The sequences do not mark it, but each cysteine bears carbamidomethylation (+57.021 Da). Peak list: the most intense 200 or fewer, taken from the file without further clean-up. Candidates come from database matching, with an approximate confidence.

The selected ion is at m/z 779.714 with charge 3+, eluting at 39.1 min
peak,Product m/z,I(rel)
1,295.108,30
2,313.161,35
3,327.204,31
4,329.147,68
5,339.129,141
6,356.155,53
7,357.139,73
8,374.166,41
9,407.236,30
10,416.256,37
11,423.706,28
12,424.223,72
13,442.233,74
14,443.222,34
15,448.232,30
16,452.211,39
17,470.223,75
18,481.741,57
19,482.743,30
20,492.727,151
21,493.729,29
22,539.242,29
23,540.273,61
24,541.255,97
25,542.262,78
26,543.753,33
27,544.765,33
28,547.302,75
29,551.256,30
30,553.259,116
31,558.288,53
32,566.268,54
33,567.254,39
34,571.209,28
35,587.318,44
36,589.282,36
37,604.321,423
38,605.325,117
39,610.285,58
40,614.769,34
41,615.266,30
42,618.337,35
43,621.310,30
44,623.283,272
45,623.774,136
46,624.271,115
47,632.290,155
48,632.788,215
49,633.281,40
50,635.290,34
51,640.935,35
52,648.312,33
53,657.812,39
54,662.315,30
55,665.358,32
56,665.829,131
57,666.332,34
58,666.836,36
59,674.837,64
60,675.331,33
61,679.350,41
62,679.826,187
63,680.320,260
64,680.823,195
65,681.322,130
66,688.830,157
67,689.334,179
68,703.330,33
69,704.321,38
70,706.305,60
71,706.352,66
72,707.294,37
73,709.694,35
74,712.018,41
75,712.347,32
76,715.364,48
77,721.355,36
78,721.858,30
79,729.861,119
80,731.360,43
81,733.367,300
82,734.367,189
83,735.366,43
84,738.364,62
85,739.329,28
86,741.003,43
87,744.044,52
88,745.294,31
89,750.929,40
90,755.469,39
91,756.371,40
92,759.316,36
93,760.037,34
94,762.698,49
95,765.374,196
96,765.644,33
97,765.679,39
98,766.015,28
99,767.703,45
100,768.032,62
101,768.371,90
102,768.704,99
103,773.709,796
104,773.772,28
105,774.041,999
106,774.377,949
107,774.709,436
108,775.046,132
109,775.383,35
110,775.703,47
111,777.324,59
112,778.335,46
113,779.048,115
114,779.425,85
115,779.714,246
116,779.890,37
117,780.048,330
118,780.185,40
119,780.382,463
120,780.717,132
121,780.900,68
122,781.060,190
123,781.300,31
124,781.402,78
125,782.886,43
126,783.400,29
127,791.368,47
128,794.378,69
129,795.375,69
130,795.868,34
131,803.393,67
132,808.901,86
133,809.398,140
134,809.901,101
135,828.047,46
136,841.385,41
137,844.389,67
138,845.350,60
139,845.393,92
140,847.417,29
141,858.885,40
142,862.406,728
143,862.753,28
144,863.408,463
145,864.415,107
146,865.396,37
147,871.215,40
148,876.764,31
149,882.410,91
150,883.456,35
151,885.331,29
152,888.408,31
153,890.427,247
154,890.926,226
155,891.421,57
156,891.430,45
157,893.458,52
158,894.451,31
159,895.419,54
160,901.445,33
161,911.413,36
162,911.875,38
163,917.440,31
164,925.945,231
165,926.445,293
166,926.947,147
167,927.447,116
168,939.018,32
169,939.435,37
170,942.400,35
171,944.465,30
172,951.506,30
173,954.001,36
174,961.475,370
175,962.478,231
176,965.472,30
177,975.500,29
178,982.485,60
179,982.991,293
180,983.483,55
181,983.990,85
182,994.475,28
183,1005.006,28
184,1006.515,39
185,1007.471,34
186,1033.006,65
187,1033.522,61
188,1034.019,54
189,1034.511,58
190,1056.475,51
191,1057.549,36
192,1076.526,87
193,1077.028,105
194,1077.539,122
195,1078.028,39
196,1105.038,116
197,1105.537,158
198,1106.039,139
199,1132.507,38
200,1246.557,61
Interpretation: QGSTLAYSHGFNIVEEGMQIR
Match probability: 99%
PTMs: none | Formula: C101H157N29O33S | Calculated monoisotopic mass: 2336.1219 Da | Matched intensity: 67% | Bonds covered: 15 of 20 | From protein: Ketol-acid reductoisomerase (NADP(+)) (ilvC, A0AAC9D509) | Order not fixed by the main ion series: H9-N12, Q19-R21
Assignments: [(416.256, "y3"), (547.302, "y4"), (604.321, "y5"), (733.367, "y6"), (862.406, "y7"), (961.475, "y8"), (765.374, "y13++"), (808.901, "y14++"), (890.427, "y15++"), (925.945, "y16++"), (982.485, "y17++"), (1033.006, "y18++"), (1076.526, "y19++"), (1105.038, "y20++"), (374.166, "b4"), (558.288, "b6"), (721.355, "b7"), (632.290, "b12++"), (688.830, "b13++"), (738.364, "b14++"), (844.389, "y7-H2O"), (756.371, "y13-H2O++"), (917.440, "y16-NH3++"), (356.155, "b4-H2O"), (357.139, "b4-NH3"), (470.223, "b5-NH3"), (540.273, "b6-H2O"), (541.255, "b6-NH3"), (704.321, "b7-NH3"), (492.727, "b10-H2O++"), (1132.507, "b11-NH3"), (566.268, "b11-H2O++"), (1246.557, "b12-NH3"), (623.283, "b12-H2O++"), (623.774, "b12-NH3++"), (679.826, "b13-H2O++"), (680.320, "b13-NH3++"), (794.378, "b15-NH3++"), (773.709, "p-H2O+++"), (779.714, "p+++"), (327.204, "int(NIV)"), (605.325, "y5 13C"), (624.271, "b12-NH3++ 13C"), (632.788, "b12++ 13C"), (680.823, "b13-NH3++ 13C"), (681.322, "b13-NH3++ 13C2"), (689.334, "b13++ 13C"), (734.367, "y6 13C"), (735.366, "y6 13C2"), (774.041, "p-H2O+++ 13C"), (774.377, "p-H2O+++ 13C2"), (774.709, "p-H2O+++ 13C3"), (780.048, "p+++ 13C"), (780.382, "p+++ 13C2"), (780.717, "p+++ 13C3"), (809.398, "y14++ 13C"), (809.901, "y14++ 13C2"), (863.408, "y7 13C"), (864.415, "y7 13C2"), (890.926, "y15++ 13C"), (891.421, "y15++ 13C2"), (891.430, "y15++ 13C2"), (926.445, "y16++ 13C"), (926.947, "y16++ 13C2"), (927.447, "y16++ 13C3"), (962.478, "y8 13C"), (1077.028, "y19++ 13C"), (1077.539, "y19++ 13C2"), (1105.537, "y20++ 13C"), (1106.039, "y20++ 13C2")]

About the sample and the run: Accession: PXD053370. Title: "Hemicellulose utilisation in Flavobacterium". In terms of species, the sample is from Flavobacterium sp. F52. Sample details: material: whole cells; medium: minimal A medium with glucose. Cleaved with trypsin. Data were collected on Orbitrap Fusion.